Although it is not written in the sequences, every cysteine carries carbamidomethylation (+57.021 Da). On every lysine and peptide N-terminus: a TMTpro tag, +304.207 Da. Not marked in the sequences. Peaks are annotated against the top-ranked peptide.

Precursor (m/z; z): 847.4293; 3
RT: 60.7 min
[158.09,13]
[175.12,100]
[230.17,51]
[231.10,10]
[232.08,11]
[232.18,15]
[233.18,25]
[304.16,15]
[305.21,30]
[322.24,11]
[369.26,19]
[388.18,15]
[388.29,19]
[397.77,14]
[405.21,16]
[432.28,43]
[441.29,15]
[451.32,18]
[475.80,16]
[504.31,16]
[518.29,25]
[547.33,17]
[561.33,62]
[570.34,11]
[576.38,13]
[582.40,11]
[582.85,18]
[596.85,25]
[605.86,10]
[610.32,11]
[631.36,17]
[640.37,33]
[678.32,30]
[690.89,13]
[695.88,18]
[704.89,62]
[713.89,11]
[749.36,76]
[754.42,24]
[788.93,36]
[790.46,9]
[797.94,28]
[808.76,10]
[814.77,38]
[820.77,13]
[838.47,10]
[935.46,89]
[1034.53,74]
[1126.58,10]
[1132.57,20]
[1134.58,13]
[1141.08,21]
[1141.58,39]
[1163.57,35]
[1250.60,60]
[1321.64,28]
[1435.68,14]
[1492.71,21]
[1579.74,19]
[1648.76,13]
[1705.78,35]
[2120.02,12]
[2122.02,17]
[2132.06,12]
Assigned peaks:
  175.12 y1 +R
  304.16 y2 +E
  405.21 y3 +T
  518.29 y4 +L
  678.32 y5 +C
  749.36 y6 +A
  935.46 y8 +SV
  1034.53 y9 +V
  1163.57 y10 +E
  1250.60 y11 +S
  1321.64 y12 +A
  1435.68 y13 +N
  1492.71 y14 +G
  1579.74 y15 +S
  369.26 b1++ +K
  397.77 b2++ +G
  610.32 b6++
  158.09 y1-NH3
  388.18 y3-NH3
  1648.76 y16-H3PO4
  1705.78 y17-H3PO4
  432.28 b3-H3PO4++
  475.80 b4-H3PO4++
  504.31 b5-H3PO4++
  561.33 b6-H3PO4++
  596.85 b7-H3PO4++
  640.37 b8-H3PO4++
  704.89 b9-H3PO4++
  754.42 b10-H3PO4++
  797.94 b11-H3PO4++
  814.77 precursor-H3PO4+++
  231.10 internal-TE
  232.08 internal-AC
  305.21 whole tag
Rank 1: KGS(+79.97)SGNASEVSVACLTER (prob. 0.70); else KGSS(+79.97)GNASEVSVACLTER (prob. 0.30)
Localization is not certain.
Species: Mus musculus

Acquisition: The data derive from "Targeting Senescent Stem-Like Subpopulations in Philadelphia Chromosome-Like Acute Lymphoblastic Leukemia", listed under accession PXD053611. Sample organism: Mus musculus. The study looks for mechanisms of therapeutic escape in CRLF2-rearranged Ph-like acute lymphoblastic leukemia patient-derived xenografts treated in vivo with the JAK inhibitor ruxolitinib. Leukemia cells harvested at five treatment timepoints from two xenograft models were combined in one TMT16 phosphoproteomics pool. The pool was fractionated, and each run is one fraction. Experimental condition: run type: fraction series; material: leukemia cells from xenograft; health: CRLF2-rearranged Ph-like B-cell acute lymphoblastic leukemia; treatment: ruxolitinib in vivo; extract: TiO2 phosphopeptide enrichment; mixed channels: ruxolitinib 0, 3, 7, 28, 56 days in two xenograft models; fraction: 8. Protease: trypsin. Acquisition: HCD on Q Exactive HF.